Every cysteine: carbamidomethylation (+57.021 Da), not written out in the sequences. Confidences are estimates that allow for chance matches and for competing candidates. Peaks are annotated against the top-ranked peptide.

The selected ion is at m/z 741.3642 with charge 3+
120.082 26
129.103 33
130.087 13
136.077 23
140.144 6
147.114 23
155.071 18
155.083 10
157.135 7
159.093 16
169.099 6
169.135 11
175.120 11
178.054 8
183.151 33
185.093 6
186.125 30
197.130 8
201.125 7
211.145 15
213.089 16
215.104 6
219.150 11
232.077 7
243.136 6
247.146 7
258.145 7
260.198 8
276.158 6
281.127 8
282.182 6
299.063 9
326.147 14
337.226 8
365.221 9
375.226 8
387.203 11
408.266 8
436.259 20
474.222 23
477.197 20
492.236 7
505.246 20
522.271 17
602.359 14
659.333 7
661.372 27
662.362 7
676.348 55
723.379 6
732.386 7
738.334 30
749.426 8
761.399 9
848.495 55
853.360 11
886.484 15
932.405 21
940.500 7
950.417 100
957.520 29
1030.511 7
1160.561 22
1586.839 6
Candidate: unassigned
Measured neutral mass: 2221.071 Da

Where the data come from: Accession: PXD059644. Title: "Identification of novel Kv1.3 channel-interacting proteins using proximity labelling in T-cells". The origin of the sample is Homo sapiens. Protease for the digest: trypsin. The mass spectrometer used for acquisition was Q Exactive. Note that fragments of known charge are reported as if singly charged.